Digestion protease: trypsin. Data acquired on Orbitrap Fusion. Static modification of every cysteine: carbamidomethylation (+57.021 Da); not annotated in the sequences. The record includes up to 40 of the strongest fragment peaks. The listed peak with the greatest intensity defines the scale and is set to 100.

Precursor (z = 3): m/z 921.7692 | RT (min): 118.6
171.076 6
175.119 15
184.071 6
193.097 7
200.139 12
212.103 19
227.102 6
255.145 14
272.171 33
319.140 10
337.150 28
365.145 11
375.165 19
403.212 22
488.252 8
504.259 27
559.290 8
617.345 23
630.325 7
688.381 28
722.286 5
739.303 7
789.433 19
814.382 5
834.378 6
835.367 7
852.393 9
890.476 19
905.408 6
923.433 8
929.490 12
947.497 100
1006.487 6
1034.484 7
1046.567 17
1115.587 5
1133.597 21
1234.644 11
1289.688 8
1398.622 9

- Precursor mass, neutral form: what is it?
  2762.286 Da, where the mass equals 3 times (m/z − 1.00728).

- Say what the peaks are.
  175.119: y1
184.071: b3-H2O
212.103: internal PN
255.145: y2-NH3
272.171: y2
337.150: a4
365.145: b4
375.165: internal YPN
403.212: y3
488.252: internal PNYL
504.259: y4
559.290: internal PNYLA
617.345: y5
630.325: internal PNYLAA
688.381: y6
739.303: b7
789.433: y7
834.378: b8-H2O
835.367: b8-NH3
852.393: b8
890.476: y8
905.408: b9-H2O
923.433: b9
929.490: y9-H2O
947.497: y9
1046.567: y10
1115.587: y11-H2O
1133.597: y11
1234.644: y12
1398.622: b14

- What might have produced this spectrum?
  GSGYPNYLAATSTDMTSVGTTALTMPR
Confidence: 0.99
Other possibilities: none close

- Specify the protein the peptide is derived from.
  BNR/Asp-box repeat domain protein (SPO2210, Q5LRB9, Ruegeria pomeroyi), residues 230 to 256.